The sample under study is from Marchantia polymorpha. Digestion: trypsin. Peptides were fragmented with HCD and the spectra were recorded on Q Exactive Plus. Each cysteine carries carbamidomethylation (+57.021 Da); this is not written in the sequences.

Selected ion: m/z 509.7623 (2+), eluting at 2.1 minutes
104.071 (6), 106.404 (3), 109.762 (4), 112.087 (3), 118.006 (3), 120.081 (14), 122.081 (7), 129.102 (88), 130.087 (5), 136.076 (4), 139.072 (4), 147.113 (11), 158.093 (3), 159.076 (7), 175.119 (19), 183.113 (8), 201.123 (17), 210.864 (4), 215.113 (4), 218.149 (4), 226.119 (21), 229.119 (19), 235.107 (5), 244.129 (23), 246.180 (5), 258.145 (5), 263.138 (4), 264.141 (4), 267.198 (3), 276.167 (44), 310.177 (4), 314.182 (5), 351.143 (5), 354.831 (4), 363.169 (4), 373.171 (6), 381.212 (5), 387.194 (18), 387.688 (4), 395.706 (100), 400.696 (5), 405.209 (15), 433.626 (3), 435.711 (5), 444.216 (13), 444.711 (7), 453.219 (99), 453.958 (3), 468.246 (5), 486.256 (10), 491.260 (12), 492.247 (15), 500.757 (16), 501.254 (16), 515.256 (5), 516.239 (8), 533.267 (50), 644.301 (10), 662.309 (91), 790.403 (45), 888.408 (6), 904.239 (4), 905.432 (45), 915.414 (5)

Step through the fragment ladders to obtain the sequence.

The precursor at m/z 509.7623, charge 2+, has a neutral mass of 1017.510 Da.

y series from the C-terminal end, starting value H2O + H+ (19.018):
y1 175.119: +156.101 = R
y2 276.167: +101.048 = T
y3 405.209: +129.042 = E
y4 533.267: +128.058 = Q
y5 662.309: +129.042 = E
y6 790.403: +128.094 = K
y7 905.432: +115.029 = D
Taking the last y ion from MH+ leaves 113.09 = L/I

b-ion ladder, read starting at the N-terminus, from a single proton (1.007):
b2 229.119: +228.112 = possibly D + L/I, or E + V, or M + P (order not shown)
b4 486.256: +257.137 = possibly E + K, or R + T (order not shown)

Spectrum assigned to IDKEQETR (calc. 1017.509 Da). These steps cannot tell L from I.

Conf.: firm, 99%
Peak annotations: [(175.119, "y1"), (276.167, "y2"), (405.209, "y3"), (533.267, "y4"), (662.309, "y5"), (790.403, "y6"), (395.706, "y6 2+"), (905.432, "y7"), (453.219, "y7 2+"), (229.119, "b2"), (486.256, "b4"), (158.093, "y1-NH3"), (515.256, "y4-H2O"), (516.239, "y4-NH3"), (644.301, "y5-H2O"), (888.408, "y7-NH3"), (444.216, "y7-H2O 2+"), (444.711, "y7-NH3 2+"), (468.246, "b4-H2O"), (201.123, "a2"), (500.757, "parent-H2O 2+"), (501.254, "parent-NH3 2+"), (244.129, "internal-DK"), (258.145, "internal-KE"), (373.171, "internal-DKE"), (112.087, "R-NH3 immonium")]